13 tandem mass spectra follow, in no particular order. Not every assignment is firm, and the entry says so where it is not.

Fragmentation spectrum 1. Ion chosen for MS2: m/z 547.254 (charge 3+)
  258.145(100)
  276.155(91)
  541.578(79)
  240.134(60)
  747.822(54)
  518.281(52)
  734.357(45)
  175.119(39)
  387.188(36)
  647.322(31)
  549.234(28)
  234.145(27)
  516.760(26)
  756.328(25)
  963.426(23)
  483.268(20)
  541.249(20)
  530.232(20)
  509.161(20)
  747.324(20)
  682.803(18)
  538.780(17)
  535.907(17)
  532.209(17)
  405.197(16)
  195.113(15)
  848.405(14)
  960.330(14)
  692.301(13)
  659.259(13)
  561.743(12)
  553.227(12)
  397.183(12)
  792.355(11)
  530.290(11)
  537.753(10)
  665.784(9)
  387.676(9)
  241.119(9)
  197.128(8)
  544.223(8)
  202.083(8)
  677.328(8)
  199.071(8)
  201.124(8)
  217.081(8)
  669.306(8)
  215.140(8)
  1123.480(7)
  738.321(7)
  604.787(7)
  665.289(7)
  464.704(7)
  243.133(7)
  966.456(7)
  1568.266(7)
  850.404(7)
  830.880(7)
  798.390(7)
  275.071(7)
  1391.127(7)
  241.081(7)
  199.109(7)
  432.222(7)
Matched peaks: 276.155 = y2+; 405.197 = y3+; 518.281 = y4+; 647.322 = y5+; 734.357 = y6+; 848.405 = y7+; 963.426 = y8+; 692.301 = y11++; 756.328 = y12++; 549.234 = b4+; 677.328 = b5+; 792.355 = b6+; 561.743 = b9++; 682.803 = b11++; 747.324 = b12++; 258.145 = y2-H2O+; 387.188 = y3-H2O+; 537.753 = y9-NH3++; 747.822 = y12-NH3++; 240.134 = b2-NH3+; 202.083 = b3-NH3++; 532.209 = b4-NH3+; 387.676 = b6-H2O++; 553.227 = b9-NH3++; 738.321 = b12-H2O++; 541.249 = precursor-H2O+++; 541.578 = precursor-NH3+++; 199.071 = int. SE-H2O; 215.140 = int. EL-CO; 217.081 = int. SE; 243.133 = int. EL
Possible identities:
  KQM[Dioxidation]EKDNSELEEK (90%)

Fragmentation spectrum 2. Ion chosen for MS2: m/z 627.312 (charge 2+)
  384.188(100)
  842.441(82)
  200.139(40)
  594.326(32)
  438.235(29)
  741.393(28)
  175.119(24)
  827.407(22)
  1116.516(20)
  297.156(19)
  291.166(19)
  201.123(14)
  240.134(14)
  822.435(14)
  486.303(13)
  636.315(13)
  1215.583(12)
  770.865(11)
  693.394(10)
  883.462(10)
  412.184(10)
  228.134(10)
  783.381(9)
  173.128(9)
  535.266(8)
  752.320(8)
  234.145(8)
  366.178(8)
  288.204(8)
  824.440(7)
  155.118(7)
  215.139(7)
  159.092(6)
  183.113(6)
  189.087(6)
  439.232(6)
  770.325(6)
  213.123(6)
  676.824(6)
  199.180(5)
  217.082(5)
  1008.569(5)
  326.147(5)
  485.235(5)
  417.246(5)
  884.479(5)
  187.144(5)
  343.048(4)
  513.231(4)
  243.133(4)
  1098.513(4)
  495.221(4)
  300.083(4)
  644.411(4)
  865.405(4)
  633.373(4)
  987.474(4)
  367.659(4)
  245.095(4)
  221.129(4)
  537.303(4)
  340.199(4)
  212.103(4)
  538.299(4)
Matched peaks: 234.145 = y2+; 291.166 = y3+; 438.235 = y4+; 537.303 = y5+; 594.326 = y6+; 741.393 = y7+; 842.441 = y8+; 412.184 = b5+; 513.231 = b6+; 495.221 = b6-H2O+; 384.188 = a5+; 485.235 = a6+
Possible identities:
  SGD[Dehydrated]GITFGVFGSK (45%)
  S[Dehydrated]GDGITFGVFGSK (35%)
  other (20%)
Positional isomers that this scan does not fully resolve.

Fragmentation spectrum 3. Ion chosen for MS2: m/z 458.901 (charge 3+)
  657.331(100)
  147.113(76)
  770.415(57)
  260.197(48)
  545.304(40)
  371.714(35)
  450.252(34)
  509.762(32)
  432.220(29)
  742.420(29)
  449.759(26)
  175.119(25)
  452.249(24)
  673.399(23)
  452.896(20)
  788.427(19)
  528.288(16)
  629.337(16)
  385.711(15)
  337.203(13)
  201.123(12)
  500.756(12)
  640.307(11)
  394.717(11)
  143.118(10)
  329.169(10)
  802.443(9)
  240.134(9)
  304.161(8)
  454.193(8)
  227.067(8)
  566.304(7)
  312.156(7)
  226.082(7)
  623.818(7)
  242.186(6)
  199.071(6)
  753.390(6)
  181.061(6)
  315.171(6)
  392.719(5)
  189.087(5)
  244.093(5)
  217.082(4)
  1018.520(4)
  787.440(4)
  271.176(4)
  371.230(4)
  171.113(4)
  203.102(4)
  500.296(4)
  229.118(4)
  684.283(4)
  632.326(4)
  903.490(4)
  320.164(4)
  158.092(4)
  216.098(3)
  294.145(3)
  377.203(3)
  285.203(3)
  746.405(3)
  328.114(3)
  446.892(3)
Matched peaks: 175.119 = y1+; 304.161 = y2+; 432.220 = y3+; 545.304 = y4+; 673.399 = y5+; 337.203 = y5++; 802.443 = y6+; 903.490 = y7+; 452.249 = y7++; 1018.520 = y8+; 509.762 = y8++; 566.304 = y9++; 623.818 = y10++; 244.093 = b2+; 158.092 = y1-NH3+; 392.719 = y6-H2O++; 500.756 = y8-H2O++; 226.082 = b2-H2O+; 227.067 = b2-NH3+; 454.193 = b4-H2O+; 684.283 = b6-H2O+; 216.098 = a2+; 452.896 = precursor-H2O+++; 371.230 = int. Q[Deamidated]KI
Possible identities:
  QDIDTQ[Deamidated]KIQER (99%)

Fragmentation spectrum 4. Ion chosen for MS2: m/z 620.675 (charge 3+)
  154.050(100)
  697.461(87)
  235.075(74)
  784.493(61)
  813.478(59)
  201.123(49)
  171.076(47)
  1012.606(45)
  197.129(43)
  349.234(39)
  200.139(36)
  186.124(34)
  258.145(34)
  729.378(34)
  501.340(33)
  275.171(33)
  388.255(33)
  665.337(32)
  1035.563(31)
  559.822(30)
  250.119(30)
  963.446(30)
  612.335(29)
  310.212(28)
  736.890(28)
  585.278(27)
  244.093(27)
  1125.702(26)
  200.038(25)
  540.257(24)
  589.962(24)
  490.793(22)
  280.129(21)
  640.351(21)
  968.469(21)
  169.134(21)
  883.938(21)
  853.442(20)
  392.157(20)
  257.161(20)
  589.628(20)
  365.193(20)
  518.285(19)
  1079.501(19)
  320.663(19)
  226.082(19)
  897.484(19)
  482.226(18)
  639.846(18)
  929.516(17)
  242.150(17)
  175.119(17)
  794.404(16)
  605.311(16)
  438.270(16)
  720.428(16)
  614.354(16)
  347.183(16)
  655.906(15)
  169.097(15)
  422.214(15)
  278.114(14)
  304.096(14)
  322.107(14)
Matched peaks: 275.171 = y2+; 388.255 = y3+; 501.340 = y4+; 697.461 = y6+; 349.234 = y6++; 784.493 = y7+; 1012.606 = y9+; 655.906 = y11++; 720.428 = y12++; 813.478 = y14++; 235.075 = b2+; 322.107 = b3+; 963.446 = b8+; 482.226 = b8++; 736.890 = b13++; 257.161 = y2-H2O+; 258.145 = y2-NH3+; 171.076 = b2-CH4SO+; 304.096 = b3-H2O+; 310.212 = int. PVL
Possible identities:
  SM[Oxidation]SVEK[Carbamidomethyl]IDISPVLLQK (70%)
  other (30%)

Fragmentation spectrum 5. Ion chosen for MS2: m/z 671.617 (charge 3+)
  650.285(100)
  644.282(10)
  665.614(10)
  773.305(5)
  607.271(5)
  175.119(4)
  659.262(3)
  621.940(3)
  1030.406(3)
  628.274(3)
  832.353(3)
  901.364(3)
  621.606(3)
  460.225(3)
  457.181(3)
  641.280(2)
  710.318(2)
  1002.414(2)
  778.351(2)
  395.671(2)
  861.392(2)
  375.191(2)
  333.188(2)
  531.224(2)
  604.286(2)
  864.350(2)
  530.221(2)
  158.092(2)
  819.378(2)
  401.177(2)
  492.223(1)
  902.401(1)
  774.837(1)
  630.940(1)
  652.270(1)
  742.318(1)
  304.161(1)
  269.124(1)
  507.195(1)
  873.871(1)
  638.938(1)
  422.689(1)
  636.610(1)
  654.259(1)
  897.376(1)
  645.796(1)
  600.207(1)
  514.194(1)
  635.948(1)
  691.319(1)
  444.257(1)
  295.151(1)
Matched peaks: 175.119 = y1+; 333.188 = y3+; 492.223 = y8++; 742.318 = y12++; 864.350 = y14++; 401.177 = b3+; 530.221 = b4+; 659.262 = b5+; 773.305 = b6+; 901.364 = b7+; 1030.406 = b8+; 158.092 = y1-NH3+; 444.257 = y4-NH3+; 604.286 = y5-NH3+; 691.319 = y6-NH3+; 778.351 = y7-NH3+; 269.124 = b2-NH3+; 507.195 = b8-NH3++; 1002.414 = a8+; 665.614 = precursor-H2O+++
Possible identities:
  ERDEENQEM[Carbamidomethyl]SSC[Carbamidomethyl]KSAR (70%)
  other (30%)

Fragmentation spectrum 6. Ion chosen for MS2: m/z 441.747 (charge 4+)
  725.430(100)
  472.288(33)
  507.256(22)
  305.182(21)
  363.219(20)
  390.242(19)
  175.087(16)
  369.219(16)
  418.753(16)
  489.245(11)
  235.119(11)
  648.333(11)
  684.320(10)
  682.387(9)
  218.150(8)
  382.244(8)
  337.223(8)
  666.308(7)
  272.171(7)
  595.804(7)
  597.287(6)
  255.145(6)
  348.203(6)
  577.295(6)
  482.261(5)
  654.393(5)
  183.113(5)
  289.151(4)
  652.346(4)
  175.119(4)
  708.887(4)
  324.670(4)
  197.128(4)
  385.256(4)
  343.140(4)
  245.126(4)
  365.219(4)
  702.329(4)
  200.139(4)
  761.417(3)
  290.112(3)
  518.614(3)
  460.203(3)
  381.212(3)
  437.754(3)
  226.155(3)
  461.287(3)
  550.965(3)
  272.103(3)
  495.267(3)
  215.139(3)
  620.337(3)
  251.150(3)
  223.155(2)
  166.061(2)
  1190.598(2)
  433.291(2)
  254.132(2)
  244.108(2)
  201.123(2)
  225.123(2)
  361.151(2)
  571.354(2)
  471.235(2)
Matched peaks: 175.119 = y1+; 577.295 = y4+; 289.151 = y4++; 648.333 = y5+; 324.670 = y5++; 761.417 = y6+; 381.212 = y6++; 437.754 = y7++; 495.267 = y8++; 1190.598 = y11+; 595.804 = y11++; 652.346 = y12++; 708.887 = y13++; 518.614 = y14+++; 550.965 = y15+++; 348.203 = b3+; 461.287 = b4+; 433.291 = a4+
Possible identities:
  LPHIIGGSDLIAH[Carbamidomethyl]HAR (35%)
  LPHIIGGSDLIAHH[Carbamidomethyl]AR (35%)
  other (30%)
Positional isomers that this scan does not fully resolve.

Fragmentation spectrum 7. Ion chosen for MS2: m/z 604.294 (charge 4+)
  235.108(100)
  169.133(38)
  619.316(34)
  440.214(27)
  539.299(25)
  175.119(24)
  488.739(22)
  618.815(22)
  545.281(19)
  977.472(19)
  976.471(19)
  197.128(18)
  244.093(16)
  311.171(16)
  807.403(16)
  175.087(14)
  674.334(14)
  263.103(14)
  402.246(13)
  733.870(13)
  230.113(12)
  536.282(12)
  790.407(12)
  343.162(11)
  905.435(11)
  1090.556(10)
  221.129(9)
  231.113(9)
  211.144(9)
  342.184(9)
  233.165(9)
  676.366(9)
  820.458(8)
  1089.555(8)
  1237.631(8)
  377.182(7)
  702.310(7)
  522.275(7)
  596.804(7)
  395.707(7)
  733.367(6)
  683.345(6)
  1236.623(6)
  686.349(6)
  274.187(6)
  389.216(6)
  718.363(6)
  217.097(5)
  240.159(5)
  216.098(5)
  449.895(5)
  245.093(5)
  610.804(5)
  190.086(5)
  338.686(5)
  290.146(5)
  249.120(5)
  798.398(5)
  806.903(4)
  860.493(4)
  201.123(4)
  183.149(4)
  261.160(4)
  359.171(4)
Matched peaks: 175.119 = y1+; 274.187 = y2+; 402.246 = y3+; 539.299 = y4+; 676.366 = y5+; 338.686 = y5++; 790.407 = y6+; 395.707 = y6++; 905.435 = y7+; 976.471 = y8+; 488.739 = y8++; 1089.555 = y9+; 545.281 = y9++; 1236.623 = y10+; 618.815 = y10++; 263.103 = b2+; 702.310 = b6+; 522.275 = y4-NH3+; 674.334 = y11-H2O++; 245.093 = b2-H2O+; 235.108 = a2+; 169.133 = int. PV-CO; 197.128 = int. PV; 216.098 = int. NE-CO; 233.165 = int. FL-CO; 244.093 = int. NE; 261.160 = int. FL; 311.171 = int. PVN; 343.162 = int. VNE; 440.214 = int. PVNE; 686.349 = int. PVNEVF; 977.472 = y8+ isotope; 1090.556 = y9+ isotope; 1237.631 = y10+ isotope
Possible identities:
  DFPVNEVFTQ[Deamidated]FLADNHHQVR (70%)
  DFPVN[Deamidated]EVFTQFLADNHHQVR (20%)
  DFPVNEVFTQFLADNHHQVR as its M+1 isotope (5%)

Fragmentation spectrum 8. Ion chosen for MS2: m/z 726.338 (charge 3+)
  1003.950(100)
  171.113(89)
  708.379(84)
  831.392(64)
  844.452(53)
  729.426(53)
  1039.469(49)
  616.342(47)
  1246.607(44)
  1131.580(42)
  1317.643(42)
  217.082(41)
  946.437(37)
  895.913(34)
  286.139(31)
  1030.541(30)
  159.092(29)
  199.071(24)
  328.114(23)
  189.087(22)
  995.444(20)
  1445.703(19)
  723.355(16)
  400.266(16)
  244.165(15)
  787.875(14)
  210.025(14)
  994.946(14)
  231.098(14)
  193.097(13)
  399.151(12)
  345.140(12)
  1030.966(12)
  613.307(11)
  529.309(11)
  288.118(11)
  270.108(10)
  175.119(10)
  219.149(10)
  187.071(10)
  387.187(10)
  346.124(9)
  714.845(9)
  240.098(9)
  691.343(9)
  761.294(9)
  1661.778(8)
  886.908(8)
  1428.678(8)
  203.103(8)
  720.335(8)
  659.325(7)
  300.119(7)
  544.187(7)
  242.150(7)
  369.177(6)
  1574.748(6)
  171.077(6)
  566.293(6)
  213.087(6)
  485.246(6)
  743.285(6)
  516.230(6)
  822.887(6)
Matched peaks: 244.165 = y2+; 400.266 = y3+; 529.309 = y4+; 616.342 = y5+; 729.426 = y6+; 844.452 = y7+; 1030.541 = y8+; 1131.580 = y9+; 566.293 = y9++; 1246.607 = y10+; 1317.643 = y11+; 659.325 = y11++; 1445.703 = y12+; 723.355 = y12++; 1574.748 = y13+; 787.875 = y13++; 1661.778 = y14+; 831.392 = y14++; 895.913 = y15++; 946.437 = y16++; 1003.950 = y17++; 1039.469 = y18++; 171.113 = b2+; 286.139 = b3+; 387.187 = b4+; 516.230 = b5+; 1428.678 = y12-NH3+; 714.845 = y12-NH3++; 822.887 = y14-NH3++; 886.908 = y15-H2O++; 994.946 = y17-H2O++; 995.444 = y17-NH3++; 1030.966 = y18-NH3++; 369.177 = b4-H2O+; 720.335 = precursor-H2O+++; 187.071 = int. AD; 189.087 = int. DT-CO; 199.071 = int. DT-H2O; 203.103 = int. TE-CO; 213.087 = int. TE-H2O; 217.082 = int. DT; 231.098 = int. TE; 270.108 = int. ADT-H2O; 288.118 = int. ADT; 328.114 = int. DTE-H2O; 345.140 = int. SEQ; 346.124 = int. DTE; 159.092 = imm(W)
Possible identities:
  VADTESEQADTWDLSERPK (99%)

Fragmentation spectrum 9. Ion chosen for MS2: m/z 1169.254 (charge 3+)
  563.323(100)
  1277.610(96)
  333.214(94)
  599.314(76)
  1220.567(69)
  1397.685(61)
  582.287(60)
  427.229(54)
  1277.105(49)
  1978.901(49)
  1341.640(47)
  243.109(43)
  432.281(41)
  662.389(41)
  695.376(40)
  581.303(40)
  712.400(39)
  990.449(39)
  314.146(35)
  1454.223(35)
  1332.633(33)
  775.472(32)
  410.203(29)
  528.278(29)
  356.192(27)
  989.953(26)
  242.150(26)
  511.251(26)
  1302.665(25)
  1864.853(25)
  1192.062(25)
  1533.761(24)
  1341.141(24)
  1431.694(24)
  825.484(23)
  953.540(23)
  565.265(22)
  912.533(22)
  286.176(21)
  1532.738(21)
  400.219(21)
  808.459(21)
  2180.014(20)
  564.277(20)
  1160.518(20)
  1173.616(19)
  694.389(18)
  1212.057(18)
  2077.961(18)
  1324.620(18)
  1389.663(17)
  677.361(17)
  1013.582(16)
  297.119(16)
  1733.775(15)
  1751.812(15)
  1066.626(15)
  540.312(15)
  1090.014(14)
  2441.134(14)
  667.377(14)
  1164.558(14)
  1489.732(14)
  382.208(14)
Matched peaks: 333.214 = y3+; 432.281 = y4+; 563.323 = y5+; 662.389 = y6+; 775.472 = y7+; 912.533 = y8+; 1013.582 = y9+; 1173.616 = y10+; 1302.665 = y11+; 1431.694 = y12+; 1532.738 = y13+; 1864.853 = y15+; 1978.901 = y16+; 989.953 = y16++; 2077.961 = y17+; 1090.014 = y18++; 1192.062 = y20++; 1220.567 = y21++; 1277.105 = y22++; 1341.141 = y23++; 1397.685 = y24++; 1454.223 = y25++; 1489.732 = y26++; 286.176 = b3+; 400.219 = b4+; 528.278 = b5+; 599.314 = b6+; 712.400 = b7+; 825.484 = b8+; 953.540 = b9+; 1066.626 = b10+; 1733.775 = y14-NH3+; 1212.057 = y21-NH3++; 1332.633 = y23-NH3++; 382.208 = b4-H2O+; 511.251 = b5-NH3+; 581.303 = b6-H2O+; 582.287 = b6-NH3+; 694.389 = b7-H2O+; 695.376 = b7-NH3+; 808.459 = b8-NH3+; 242.150 = int. LQ; 243.109 = int. NQ; 314.146 = int. NQA; 356.192 = int. LNQ; 427.229 = int. ALNQ; 990.449 = y16++ isotope; 1277.610 = y22++ isotope; 1341.640 = y23++ isotope
Possible identities:
  TALNQAILQLGGFTVNNW[Dioxidation]TEEC[Carbamidomethyl]THLVMVSVK (85%)
  other (15%)

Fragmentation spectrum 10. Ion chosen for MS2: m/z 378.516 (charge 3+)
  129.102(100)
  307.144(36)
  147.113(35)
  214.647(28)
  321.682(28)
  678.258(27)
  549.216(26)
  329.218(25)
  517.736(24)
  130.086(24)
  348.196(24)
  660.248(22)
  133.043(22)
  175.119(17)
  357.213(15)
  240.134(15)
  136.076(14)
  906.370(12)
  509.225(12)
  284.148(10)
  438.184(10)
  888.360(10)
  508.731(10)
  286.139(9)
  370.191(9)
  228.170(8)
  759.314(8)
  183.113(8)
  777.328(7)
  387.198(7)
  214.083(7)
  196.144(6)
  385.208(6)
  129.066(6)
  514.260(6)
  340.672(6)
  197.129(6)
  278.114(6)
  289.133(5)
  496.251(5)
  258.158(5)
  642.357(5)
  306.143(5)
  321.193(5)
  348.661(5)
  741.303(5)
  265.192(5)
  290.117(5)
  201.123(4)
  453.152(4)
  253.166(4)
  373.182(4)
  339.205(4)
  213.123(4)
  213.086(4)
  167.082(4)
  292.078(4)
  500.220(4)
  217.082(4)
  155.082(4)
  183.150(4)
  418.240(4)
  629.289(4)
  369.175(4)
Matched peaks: 147.113 = y1+; 307.144 = y2+; 438.184 = y3+; 549.216 = y4+; 678.258 = y5+; 777.328 = y6+; 906.370 = y7+; 517.736 = y8++; 228.170 = b2+; 357.213 = b3+; 129.102 = y1-H2O+; 130.086 = y1-NH3+; 289.133 = y2-H2O+; 290.117 = y2-NH3+; 660.248 = y5-H2O+; 759.314 = y6-H2O+; 888.360 = y7-H2O+; 508.731 = y8-H2O++; 509.225 = y8-NH3++; 339.205 = b3-H2O+; 329.218 = a3+; 292.078 = int. MC[Carbamidomethyl]; 133.043 = imm(C(cam))
Possible identities:
  VKEVEE[Dehydrated]MC[Carbamidomethyl]K (70%)
  VKEVE[Dehydrated]EMC[Carbamidomethyl]K (20%)
Positional isomers that this scan does not fully resolve.

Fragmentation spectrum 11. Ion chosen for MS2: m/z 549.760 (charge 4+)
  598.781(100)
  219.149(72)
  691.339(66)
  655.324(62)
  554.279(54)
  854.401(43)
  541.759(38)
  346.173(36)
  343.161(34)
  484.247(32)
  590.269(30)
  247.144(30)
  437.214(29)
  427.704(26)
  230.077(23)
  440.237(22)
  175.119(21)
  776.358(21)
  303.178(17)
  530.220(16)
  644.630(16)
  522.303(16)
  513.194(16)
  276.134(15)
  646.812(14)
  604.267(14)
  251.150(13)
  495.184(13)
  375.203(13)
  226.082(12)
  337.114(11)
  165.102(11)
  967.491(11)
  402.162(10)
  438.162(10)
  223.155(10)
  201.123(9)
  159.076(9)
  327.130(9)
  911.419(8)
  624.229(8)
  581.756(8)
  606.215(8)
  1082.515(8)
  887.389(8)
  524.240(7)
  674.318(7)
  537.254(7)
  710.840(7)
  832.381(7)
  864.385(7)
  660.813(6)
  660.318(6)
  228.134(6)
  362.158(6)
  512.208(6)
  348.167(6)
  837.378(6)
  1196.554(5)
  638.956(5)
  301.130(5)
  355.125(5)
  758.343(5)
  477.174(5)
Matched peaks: 175.119 = y1+; 303.178 = y2+; 440.237 = y3+; 554.279 = y4+; 691.339 = y5+; 346.173 = y5++; 854.401 = y6+; 427.704 = y6++; 967.491 = y7+; 484.247 = y7++; 1082.515 = y8+; 541.759 = y8++; 1196.554 = y9+; 598.781 = y9++; 655.324 = y10++; 437.214 = y10+++; 832.381 = y13++; 911.419 = y15++; 247.144 = b2+; 375.203 = b3+; 887.389 = b8+; 537.254 = y4-NH3+; 674.318 = y5-NH3+; 837.378 = y6-NH3+; 590.269 = y9-NH3++; 646.812 = y10-NH3++; 710.840 = y11-NH3++; 219.149 = a2+; 159.076 = int. GT; 228.134 = int. LN; 230.077 = int. ND; 276.134 = int. FQ; 301.130 = int. YH; 337.114 = int. D[Dehydrated]EQ-H2O; 343.161 = int. LND; 355.125 = int. D[Dehydrated]EQ
Possible identities:
  VFQGTD[Dehydrated]EQLNDLYHNHQR (45%)
  VFQGTDE[Dehydrated]QLNDLYHNHQR (40%)
  other (15%)
Positional isomers that this scan does not fully resolve.

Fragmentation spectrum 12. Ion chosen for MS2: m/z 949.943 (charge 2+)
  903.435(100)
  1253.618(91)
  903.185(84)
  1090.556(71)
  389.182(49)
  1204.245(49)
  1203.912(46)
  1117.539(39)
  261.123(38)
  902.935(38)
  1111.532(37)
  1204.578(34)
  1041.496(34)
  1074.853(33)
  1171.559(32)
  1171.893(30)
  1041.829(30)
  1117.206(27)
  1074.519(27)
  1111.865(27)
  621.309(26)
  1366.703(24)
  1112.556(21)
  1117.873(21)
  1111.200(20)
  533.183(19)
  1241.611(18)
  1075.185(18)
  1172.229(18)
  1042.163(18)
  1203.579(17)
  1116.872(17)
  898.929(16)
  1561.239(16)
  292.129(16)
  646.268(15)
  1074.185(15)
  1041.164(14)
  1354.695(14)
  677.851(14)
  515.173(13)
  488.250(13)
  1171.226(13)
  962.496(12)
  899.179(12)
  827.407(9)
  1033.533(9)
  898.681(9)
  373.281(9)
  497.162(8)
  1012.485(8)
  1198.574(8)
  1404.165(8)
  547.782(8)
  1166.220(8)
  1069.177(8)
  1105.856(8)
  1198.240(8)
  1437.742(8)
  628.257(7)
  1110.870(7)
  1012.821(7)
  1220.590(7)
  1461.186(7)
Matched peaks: 373.281 = y3+; 962.496 = y8+; 1033.533 = y9+; 1090.556 = y10+; 1253.618 = y11+; 1366.703 = y12+; 1437.742 = y13+; 533.183 = b6+; 646.268 = b7+; 515.173 = b6-H2O+; 628.257 = b7-H2O+
Possible identities:
  DSSN[Deamidated]GAIYGADC[Carbamidomethyl]SNILLK (85%)
  other (15%)

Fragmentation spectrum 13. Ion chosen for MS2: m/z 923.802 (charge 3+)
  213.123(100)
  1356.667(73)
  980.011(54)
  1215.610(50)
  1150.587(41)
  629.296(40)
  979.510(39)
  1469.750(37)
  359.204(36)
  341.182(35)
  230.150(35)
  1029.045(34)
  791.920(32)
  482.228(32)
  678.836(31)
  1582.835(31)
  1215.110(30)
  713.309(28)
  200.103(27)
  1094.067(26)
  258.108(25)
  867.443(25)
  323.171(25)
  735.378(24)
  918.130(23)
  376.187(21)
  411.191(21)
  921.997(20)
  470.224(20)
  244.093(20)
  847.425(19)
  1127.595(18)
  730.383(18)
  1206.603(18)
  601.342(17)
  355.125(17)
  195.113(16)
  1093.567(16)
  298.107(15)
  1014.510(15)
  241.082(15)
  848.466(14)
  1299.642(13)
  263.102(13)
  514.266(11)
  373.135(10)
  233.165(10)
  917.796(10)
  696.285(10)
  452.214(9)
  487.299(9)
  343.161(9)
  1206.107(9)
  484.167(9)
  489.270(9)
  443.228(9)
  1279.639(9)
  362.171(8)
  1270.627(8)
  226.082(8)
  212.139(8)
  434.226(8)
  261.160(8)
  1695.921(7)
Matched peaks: 359.204 = y3+; 487.299 = y4+; 601.342 = y5+; 730.383 = y6+; 867.443 = y7+; 434.226 = y7++; 1014.510 = y8+; 1127.595 = y9+; 1299.642 = y11+; 1356.667 = y12+; 678.836 = y12++; 1469.750 = y13+; 735.378 = y13++; 1582.835 = y14+; 791.920 = y14++; 1695.921 = y15+; 848.466 = y15++; 921.997 = y16++; 979.510 = y17++; 1029.045 = y18++; 1093.567 = y19++; 1150.587 = y20++; 1215.110 = y21++; 213.123 = b2+; 341.182 = b3+; 470.224 = b4+; 713.309 = b6+; 1206.107 = b21++; 1206.603 = y21-NH3++; 1270.627 = y22-NH3++; 195.113 = b2-H2O+; 323.171 = b3-H2O+; 452.214 = b4-H2O+; 696.285 = b6-NH3+; 917.796 = precursor-H2O+++; 918.130 = precursor-NH3+++; 200.103 = int. AQ; 226.082 = int. EN-H2O; 233.165 = int. FI-CO; 244.093 = int. EN; 258.108 = int. QE; 261.160 = int. FI; 263.102 = int. DF; 343.161 = int. NEV; 355.125 = int. ENE-H2O; 362.171 = int. VDF; 373.135 = int. ENE; 376.187 = int. DFI; 489.270 = int. DFIL; 980.011 = y17++ isotope; 1094.067 = y19++ isotope; 1215.610 = y21++ isotope
Possible identities:
  [Formyl]-LAQENEVDFILLGGDLFHENKPSR (75%)
  other (25%)

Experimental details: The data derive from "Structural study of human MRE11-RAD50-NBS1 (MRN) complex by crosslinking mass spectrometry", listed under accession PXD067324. Sample organism: Homo sapiens. For digestion, trypsin was used. The mass spectrometer used for acquisition was Orbitrap Exploris 480. These are deconvoluted peaks, so an ion of higher charge, the precursor included, can appear at its 1+ m/z.